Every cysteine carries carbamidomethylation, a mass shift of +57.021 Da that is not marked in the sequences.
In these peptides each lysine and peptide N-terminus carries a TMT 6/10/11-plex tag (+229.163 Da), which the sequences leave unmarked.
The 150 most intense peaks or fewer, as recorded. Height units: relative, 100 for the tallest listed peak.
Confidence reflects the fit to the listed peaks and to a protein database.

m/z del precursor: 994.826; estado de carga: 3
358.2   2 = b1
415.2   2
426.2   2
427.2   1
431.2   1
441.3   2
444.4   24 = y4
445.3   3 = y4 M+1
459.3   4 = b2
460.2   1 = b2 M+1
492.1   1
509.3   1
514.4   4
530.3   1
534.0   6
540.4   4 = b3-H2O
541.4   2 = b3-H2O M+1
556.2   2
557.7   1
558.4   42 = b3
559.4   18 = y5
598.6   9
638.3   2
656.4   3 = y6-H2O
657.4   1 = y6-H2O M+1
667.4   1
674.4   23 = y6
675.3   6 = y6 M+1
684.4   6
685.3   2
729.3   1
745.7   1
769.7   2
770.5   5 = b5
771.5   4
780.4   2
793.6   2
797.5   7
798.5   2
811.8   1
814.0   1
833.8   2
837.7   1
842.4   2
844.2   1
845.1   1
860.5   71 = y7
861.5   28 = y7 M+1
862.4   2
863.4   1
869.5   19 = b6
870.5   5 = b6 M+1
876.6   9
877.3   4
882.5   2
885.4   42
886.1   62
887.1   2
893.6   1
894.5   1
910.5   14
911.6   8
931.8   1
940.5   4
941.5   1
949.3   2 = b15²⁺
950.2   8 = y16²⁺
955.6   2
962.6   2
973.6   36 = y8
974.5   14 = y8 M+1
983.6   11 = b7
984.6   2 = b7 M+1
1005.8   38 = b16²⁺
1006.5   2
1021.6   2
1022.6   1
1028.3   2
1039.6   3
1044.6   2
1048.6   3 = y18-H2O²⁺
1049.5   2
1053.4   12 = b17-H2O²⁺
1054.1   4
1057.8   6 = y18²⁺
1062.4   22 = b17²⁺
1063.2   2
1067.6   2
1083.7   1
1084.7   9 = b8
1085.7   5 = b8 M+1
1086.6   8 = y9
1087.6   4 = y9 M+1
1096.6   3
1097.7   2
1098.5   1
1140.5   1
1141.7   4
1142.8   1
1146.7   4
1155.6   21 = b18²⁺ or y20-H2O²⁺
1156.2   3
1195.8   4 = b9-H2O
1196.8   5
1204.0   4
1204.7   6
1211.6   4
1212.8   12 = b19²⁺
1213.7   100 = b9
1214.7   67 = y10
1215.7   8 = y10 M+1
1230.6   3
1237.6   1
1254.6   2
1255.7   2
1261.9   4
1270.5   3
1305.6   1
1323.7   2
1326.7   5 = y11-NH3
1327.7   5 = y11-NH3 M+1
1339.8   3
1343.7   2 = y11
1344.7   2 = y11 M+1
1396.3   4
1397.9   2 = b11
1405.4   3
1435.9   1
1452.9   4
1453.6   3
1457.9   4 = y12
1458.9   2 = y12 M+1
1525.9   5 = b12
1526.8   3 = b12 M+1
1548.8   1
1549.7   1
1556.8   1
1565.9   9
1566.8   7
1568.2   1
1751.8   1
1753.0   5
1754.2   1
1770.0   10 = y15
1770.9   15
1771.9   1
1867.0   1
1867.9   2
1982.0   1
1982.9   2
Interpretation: QTVPDVNTEPSQNEQIIWDDPTAR
Confidence: confident
Competing matches: none close
Modifications: only the fixed ones | Monoisotopic mass: 2981.4569 Da | Bond coverage: 18 of 23 | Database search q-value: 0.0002 | Protein match: DNA topoisomerase 2-binding protein 1 (TOPBP1, Q92547) | Location: 1128-1151 | Residues whose order the peaks leave open: P4-D5, P10-S11, P21-R24

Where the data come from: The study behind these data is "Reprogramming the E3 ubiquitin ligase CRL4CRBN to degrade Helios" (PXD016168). The sample comes from Homo sapiens. Sample conditions: run type: fraction series; strain: Jurkat; material: cells; health: T-cell acute lymphoblastic leukemia cell line; time: 4 hours; tmt channels: vehicle (DMSO) x3, ALV1 1 µM, ALV2 1 µM; fraction: 18. Protease used: trypsin. Data were collected with CID fragmentation on Orbitrap Fusion Lumos. Fragment masses are of low resolution, good to about 0.5 m/z.